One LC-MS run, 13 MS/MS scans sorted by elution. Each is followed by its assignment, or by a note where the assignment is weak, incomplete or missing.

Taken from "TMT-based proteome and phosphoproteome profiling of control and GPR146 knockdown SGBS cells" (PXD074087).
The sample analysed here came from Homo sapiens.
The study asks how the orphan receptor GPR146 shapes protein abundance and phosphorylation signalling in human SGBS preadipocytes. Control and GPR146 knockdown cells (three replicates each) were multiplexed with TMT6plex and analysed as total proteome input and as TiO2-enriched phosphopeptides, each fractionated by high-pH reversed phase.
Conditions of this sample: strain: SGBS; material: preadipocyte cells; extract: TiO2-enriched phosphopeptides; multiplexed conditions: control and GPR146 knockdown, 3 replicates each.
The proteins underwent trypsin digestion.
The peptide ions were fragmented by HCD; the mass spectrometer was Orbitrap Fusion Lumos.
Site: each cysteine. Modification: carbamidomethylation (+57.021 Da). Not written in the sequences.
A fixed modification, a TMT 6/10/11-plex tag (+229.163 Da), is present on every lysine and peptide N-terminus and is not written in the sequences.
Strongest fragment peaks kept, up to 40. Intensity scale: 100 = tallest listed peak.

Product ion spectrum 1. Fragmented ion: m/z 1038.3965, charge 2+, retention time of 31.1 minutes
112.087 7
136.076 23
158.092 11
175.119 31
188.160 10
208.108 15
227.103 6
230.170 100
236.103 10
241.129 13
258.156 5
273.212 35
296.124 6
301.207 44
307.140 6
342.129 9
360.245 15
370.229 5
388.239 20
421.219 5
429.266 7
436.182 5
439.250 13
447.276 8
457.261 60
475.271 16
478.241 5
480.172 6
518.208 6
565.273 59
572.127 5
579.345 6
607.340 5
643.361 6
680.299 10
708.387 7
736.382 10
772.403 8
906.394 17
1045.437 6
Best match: ASSPAES[Phospho]S[Phospho]PEDSGYM[Oxidation]R
Reliability: 30%
Other contenders: ASSPAESS[Phospho]PEDS[Phospho]GYM[Oxidation]R (confidence 25%); ASSPAES[Phospho]SPEDS[Phospho]GYM[Oxidation]R (confidence 15%); ASSPAESS[Phospho]PEDSGY[Phospho]M[Oxidation]R (confidence 5%)
The peaks do not settle the modification site.
Explained peaks for the leading candidate:
imm. R-NH3 112.09
imm. Y 136.08
y1-NH3 158.09
y1 175.12
int(PE) 227.10
intact tag 230.17
y2-CH4SO 258.16
a1 273.21
b1 301.21
int(PED) 342.13
a2 360.25
b2-H2O 370.23
b2 388.24
y3-CH4SO 421.22
a3 447.28
b3-H2O 457.26
b3 475.27
y4-CH4SO 478.24
y5-CH4SO 565.27
b5 643.36
y6-CH4SO 680.30
b6 772.40
y8-CH4SO 906.39

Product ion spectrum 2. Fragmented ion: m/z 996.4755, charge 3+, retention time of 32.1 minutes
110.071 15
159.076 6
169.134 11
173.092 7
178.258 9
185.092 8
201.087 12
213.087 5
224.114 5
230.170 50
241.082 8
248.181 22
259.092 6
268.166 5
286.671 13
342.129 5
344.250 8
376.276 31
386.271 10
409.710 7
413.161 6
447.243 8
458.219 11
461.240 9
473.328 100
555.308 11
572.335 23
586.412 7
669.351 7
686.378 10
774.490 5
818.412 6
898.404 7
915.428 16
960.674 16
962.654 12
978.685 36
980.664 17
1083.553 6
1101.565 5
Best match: RADNCS[Phospho]PVAEEETTGSAESTLPK
Reliability: 85%
Monoisotopic mass: 2986.3997 Da
Precursor error: +1.7 ppm
Explained peaks:
int(TG) 159.08
int(AE-CO) 173.09
int(AE) 201.09
intact tag 230.17
int(EE-H2O) 241.08
int(EE) 259.09
int(PVA) 268.17
b3++ 286.67
y1 376.28
b1 386.27
b6-H3PO4++ 458.22
y2 473.33
b3-NH3 555.31
b3 572.34
y3 586.41
b4-NH3 669.35
b4 686.38
y5 774.49
b6-H3PO4 915.43

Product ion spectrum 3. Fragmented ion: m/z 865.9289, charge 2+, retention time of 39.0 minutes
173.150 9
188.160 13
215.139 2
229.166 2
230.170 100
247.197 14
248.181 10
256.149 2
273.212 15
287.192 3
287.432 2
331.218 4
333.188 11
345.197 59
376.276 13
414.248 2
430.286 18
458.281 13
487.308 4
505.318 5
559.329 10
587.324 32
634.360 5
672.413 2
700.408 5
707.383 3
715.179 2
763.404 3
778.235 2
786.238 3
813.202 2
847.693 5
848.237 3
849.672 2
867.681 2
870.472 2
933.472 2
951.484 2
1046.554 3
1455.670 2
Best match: DIEIS[Phospho]TEEEK
Reliability: 65%
Other contenders: DIEIST[Phospho]EEEK (confidence 35%)
The peaks do not settle the modification site.
Explained peaks for the leading candidate:
intact tag 230.17
b1 345.20
y1 376.28
a2 430.29
b2 458.28
y2-H2O 487.31
y2 505.32
a3 559.33
b3 587.32
y3 634.36
a4 672.41
b4 700.41
y4 763.40
b6-H3PO4 870.47
y6-H3PO4 933.47
y7-H3PO4 1046.55

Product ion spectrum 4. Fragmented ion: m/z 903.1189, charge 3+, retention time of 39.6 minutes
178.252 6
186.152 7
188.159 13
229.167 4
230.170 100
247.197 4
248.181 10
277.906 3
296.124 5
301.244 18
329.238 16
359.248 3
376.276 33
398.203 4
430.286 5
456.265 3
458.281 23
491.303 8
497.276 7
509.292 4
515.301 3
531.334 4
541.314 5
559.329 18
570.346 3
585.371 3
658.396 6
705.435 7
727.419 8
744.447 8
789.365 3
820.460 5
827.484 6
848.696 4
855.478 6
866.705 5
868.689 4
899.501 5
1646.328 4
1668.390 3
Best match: VETVS[Phospho]QPSES[Phospho]PKDTIDK
Reliability: 65%
Other contenders: VETVS[Phospho]QPS[Phospho]ESPKDTIDK (confidence 20%); VETVSQPS[Phospho]ES[Phospho]PKDTIDK (confidence 15%)
The peaks do not settle the modification site.
Explained peaks for the leading candidate:
intact tag 230.17
a1 301.24
b1 329.24
y1-NH3 359.25
y1 376.28
a2 430.29
b2 458.28
y2 491.30
a3 531.33
b3-H2O 541.31
b3 559.33
int(PKD) 570.35
b4 658.40
y4 705.44
b5-H3PO4 727.42
y5 820.46
b6-H3PO4 855.48
int(PKDTID) 899.50

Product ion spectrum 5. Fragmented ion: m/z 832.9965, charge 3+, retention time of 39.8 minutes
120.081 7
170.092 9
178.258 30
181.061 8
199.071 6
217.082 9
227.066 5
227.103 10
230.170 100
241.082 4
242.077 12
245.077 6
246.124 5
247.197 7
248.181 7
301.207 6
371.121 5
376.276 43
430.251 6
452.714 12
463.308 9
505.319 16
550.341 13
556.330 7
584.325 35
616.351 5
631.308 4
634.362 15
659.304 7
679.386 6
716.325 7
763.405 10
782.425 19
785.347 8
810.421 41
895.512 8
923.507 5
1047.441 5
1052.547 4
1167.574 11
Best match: AES[Phospho]CGS[Phospho]FDETESEESSK
Reliability: 40%
Other contenders: AES[Phospho]CGSFDETES[Phospho]EESSK (confidence 30%); AES[Phospho]CGSFDET[Phospho]ESEESSK (confidence 20%)
The peaks do not settle the modification site.
Explained peaks for the leading candidate:
imm. F 120.08
intact tag 230.17
b1 301.21
y1 376.28
b2 430.25
y2 463.31
y3 550.34
b4-H3PO4 659.30
y4 679.39
b5-H3PO4 716.33

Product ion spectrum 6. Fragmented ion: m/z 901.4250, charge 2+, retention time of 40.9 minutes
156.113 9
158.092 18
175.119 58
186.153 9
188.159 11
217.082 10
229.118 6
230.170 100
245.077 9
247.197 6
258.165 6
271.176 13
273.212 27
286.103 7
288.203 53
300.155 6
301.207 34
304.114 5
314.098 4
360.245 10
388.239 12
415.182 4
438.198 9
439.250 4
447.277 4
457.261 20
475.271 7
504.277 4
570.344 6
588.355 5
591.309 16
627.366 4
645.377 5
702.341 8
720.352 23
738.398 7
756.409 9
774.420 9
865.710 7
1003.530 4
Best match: ASSLGEIDES[Phospho]SELR
Reliability: 80%
Other contenders: ASS[Phospho]LGEIDESSELR (confidence 15%)
The peaks do not settle the modification site.
Explained peaks for the leading candidate:
y1-NH3 158.09
y1 175.12
int(SE) 217.08
int(ID) 229.12
intact tag 230.17
int(DE) 245.08
y2-NH3 271.18
a1 273.21
y2 288.20
int(LGE) 300.16
b1 301.21
a2 360.25
b2 388.24
int(GEID) 415.18
a3 447.28
b3-H2O 457.26
b3 475.27
y4 504.28
b4-H2O 570.34
b4 588.36
b5-H2O 627.37
b5 645.38
y6-H3PO4 702.34
b6-H2O 756.41
b6 774.42

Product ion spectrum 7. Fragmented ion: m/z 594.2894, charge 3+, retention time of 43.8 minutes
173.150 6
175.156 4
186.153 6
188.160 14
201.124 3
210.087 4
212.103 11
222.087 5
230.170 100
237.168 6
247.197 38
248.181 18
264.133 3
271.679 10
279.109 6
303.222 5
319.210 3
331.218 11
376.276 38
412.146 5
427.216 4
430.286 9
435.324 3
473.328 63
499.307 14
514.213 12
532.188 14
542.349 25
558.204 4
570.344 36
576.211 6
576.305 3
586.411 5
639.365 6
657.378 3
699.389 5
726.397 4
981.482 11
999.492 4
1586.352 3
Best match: TVS[Phospho]ASS[Phospho]TGDLPK
Reliability: 50%
Other contenders: TVS[Phospho]ASST[Phospho]GDLPK (confidence 40%)
The peaks do not settle the modification site.
Explained peaks for the leading candidate:
intact tag 230.17
y2++ 237.17
a1 303.22
b1 331.22
y1 376.28
b2 430.29
y2 473.33
b3-H3PO4 499.31
b4-H3PO4 570.34
y3 586.41
b5-H3PO4 657.38

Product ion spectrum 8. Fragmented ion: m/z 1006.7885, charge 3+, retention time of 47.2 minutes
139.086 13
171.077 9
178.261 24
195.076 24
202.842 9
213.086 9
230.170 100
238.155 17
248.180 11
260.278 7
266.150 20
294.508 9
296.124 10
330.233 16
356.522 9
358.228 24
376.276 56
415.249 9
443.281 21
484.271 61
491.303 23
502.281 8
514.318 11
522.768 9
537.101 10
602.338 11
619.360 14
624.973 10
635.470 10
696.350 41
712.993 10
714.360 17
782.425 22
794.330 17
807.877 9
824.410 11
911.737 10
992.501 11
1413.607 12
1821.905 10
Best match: QGS[Phospho]PDQVS[Phospho]PVSEM[Oxidation]TSTSLYQDK
Reliability: 70%
Explained peaks:
int(PD) 213.09
intact tag 230.17
a1 330.23
b1 358.23
y1 376.28
b2 415.25
b3-H3PO4 484.27
y2 491.30
y3-NH3 602.34
y3 619.36
b5-H3PO4 696.35
y4 782.43
b5 794.33
b6-H3PO4 824.41

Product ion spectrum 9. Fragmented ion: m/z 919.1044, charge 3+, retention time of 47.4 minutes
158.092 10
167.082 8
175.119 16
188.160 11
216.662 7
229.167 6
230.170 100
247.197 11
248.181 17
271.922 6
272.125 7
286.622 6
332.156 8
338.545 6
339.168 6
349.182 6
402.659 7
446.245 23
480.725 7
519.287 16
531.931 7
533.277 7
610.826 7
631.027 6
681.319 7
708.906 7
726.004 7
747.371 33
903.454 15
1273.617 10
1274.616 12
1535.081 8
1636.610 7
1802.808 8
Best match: TDSVDLKS[Phospho]PFGS[Phospho]PSAEAVSSR
Reliability: 90%
Monoisotopic mass: 2754.2920 Da
Precursor error: -0.2 ppm
Explained peaks:
y1-NH3 158.09
y1 175.12
intact tag 230.17
int(AEA) 272.13
y3-NH3 332.16
y3 349.18
b2 446.25
y5 519.29
b3 533.28
b5 747.37
y9 903.45
y13-H3PO4 1273.62
y13-H3PO4 isotope 1274.62

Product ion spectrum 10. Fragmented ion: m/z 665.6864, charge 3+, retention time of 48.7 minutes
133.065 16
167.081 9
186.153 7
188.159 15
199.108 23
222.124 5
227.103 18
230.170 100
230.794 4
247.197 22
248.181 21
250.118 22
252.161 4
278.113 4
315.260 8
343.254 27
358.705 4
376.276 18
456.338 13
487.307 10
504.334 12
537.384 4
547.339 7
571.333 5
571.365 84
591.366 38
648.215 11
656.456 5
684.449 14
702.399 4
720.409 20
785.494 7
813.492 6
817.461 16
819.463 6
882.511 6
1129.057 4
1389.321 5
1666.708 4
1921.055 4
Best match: LIDLES[Phospho]PTPESQK
Reliability: 85%
Other contenders: LIDLESPT[Phospho]PESQK (confidence 15%)
The peaks do not settle the modification site.
Monoisotopic mass: 1994.0379 Da
Precursor error: -0.3 ppm
Explained peaks for the leading candidate:
int(PT) 199.11
int(PE) 227.10
intact tag 230.17
a1 315.26
b1 343.25
y1 376.28
b2 456.34
y2-NH3 487.31
y2 504.33
b3 571.37
y3 591.37
a4 656.46
b4 684.45
y4-H2O 702.40
y4 720.41
a5 785.49
b5 813.49
y5 817.46
b6-H3PO4 882.51

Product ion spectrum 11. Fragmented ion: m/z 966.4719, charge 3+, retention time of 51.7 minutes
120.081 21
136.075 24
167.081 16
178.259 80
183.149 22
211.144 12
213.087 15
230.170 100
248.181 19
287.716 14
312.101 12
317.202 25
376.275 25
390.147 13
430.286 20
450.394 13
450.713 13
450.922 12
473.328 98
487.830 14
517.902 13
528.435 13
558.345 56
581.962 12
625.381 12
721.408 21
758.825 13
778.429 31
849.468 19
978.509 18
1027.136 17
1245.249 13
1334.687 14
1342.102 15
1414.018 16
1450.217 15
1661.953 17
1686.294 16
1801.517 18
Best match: SLQYGAEET[Phospho]PLAGSYGAADSFPK
Reliability: 55%
Other contenders: SLQYGAEETPLAGSYGAADS[Phospho]FPK (confidence 20%); SLQYGAEETPLAGSY[Phospho]GAADSFPK (confidence 10%); SLQYGAEETPLAGS[Phospho]YGAADSFPK (confidence 5%)
The peaks do not settle the modification site.
Explained peaks for the leading candidate:
imm. F 120.08
imm. Y 136.08
intact tag 230.17
b1 317.20
y1 376.28
b2 430.29
y2 473.33
b3 558.35
b4 721.41
b5 778.43
b6 849.47
b7 978.51

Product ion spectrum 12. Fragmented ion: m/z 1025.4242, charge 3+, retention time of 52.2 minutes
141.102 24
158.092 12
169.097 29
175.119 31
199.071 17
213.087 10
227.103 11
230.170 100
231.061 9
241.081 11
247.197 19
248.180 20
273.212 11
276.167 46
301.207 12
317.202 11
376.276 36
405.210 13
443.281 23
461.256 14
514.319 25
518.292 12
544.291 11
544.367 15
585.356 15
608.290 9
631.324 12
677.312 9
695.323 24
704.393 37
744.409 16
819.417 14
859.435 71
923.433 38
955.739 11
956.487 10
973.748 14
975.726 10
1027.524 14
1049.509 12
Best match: SGSM[Oxidation]SLDPAVADGS[Phospho]ES[Phospho]ETEDSVLETR
Reliability: 80%
Explained peaks:
y1-NH3 158.09
y1 175.12
intact tag 230.17
y2 276.17
b1 317.20
y3 405.21
b3 461.26
y4 518.29
b4-CH4SO 544.29
b4 608.29
b5-CH4SO 631.32
b5-H2O 677.31
b5 695.32
y6 704.39
b6-CH4SO 744.41
y7 819.42
b7-CH4SO 859.44
b7 923.43
b8-CH4SO 956.49
b9-CH4SO 1027.52
y9 1049.51

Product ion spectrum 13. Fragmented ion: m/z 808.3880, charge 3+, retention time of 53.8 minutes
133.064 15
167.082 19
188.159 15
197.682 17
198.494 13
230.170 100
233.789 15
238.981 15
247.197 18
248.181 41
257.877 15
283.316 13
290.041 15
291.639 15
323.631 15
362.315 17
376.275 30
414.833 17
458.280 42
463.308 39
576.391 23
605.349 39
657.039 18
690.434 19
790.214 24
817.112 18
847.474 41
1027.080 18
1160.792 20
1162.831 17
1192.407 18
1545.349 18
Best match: LDFIESDS[Phospho]PCSSEALSK
Reliability: 65%
Other contenders: LDFIES[Phospho]DSPCSSEALSK (confidence 10%); LDFIESDSPCSS[Phospho]EALSK (confidence 10%); LDFIESDSPCS[Phospho]SEALSK (confidence 5%)
The peaks do not settle the modification site.
Explained peaks for the leading candidate:
intact tag 230.17
y1 376.28
b2 458.28
y2 463.31
y3 576.39
b3 605.35
b5 847.47